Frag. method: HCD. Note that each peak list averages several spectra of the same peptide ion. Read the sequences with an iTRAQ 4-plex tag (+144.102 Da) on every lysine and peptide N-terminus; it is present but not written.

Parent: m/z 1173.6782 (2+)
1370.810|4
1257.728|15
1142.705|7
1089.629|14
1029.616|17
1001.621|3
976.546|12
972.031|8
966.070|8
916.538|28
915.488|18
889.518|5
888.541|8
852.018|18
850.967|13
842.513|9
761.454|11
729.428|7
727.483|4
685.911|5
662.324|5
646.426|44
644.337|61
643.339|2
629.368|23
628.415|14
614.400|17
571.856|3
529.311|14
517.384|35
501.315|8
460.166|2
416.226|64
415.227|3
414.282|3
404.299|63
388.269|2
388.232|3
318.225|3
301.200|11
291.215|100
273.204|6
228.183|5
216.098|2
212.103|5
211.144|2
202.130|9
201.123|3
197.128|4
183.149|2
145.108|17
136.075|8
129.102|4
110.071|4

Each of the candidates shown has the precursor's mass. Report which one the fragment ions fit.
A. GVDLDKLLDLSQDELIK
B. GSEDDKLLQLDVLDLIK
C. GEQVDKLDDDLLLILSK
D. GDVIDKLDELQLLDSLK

Answer: A
The b and y ions that match come to 27 for A, 7 for B, 2 for C and 11 for D.

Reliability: 99%
Peak assignments: y1+ 291.215, b3+ 416.226, y2+ 404.299, b5+ 644.337, y4+ 646.426, y3+ 517.384, b6+ 916.538, b9++ 629.368, y12++ 852.018, b14++ 915.488, int. LDKL 614.400, b7+ 1029.616, intact tag 145.108, b9+ 1257.728, y8+ 1089.629, b4+ 529.311, y4-H2O+ 628.415, b13++ 850.967, y7+ 976.546, y5+ 761.454, b2+ 301.200, b1+ 202.130, a6+ 888.541, b15++ 972.031, a4+ 501.315, y14++ 966.070, b11++ 729.428, b8+ 1142.705, a2+ 273.204, y6+ 889.518, b10++ 685.911, b10+ 1370.810, b8++ 571.856, a7+ 1001.621, a3+ 388.232, int. LS 201.123, int. SQDE 460.166, int. SQ 216.098